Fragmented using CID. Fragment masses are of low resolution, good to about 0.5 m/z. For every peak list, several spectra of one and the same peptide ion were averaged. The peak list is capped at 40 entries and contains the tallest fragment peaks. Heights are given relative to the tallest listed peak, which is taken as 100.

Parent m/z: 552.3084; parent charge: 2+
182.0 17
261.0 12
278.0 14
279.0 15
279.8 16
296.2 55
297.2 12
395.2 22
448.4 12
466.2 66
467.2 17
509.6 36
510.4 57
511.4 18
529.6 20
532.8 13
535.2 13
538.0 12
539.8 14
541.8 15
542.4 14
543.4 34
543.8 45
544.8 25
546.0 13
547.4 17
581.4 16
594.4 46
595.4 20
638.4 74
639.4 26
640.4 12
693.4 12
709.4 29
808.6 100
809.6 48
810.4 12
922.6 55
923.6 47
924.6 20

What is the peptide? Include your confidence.
VPTLVGAAVNY 0.99

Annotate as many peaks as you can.
808.6 [b9], 638.4 [b7], 466.2 [y4], 510.4 [b5], 922.6 [b10], 296.2 [y2], 809.6 [b9 isotope], 594.4 [y6], 543.8 [parent-H2O++], 709.4 [b8], 639.4 [b7 isotope], 395.2 [y3], 595.4 [y6 isotope], 511.4 [b5 isotope], 467.2 [y4 isotope], 182.0 [y1], 278.0 [y2-H2O], 448.4 [y4-H2O], 693.4 [y7]

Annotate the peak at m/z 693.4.
The ion at m/z 693.4 is y7, corresponding to the last 7 residues (VGAAVNY), charge 1+.

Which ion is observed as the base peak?
m/z 808.6 represents b9, namely the first 9 residues (VPTLVGAAV), charge 1+.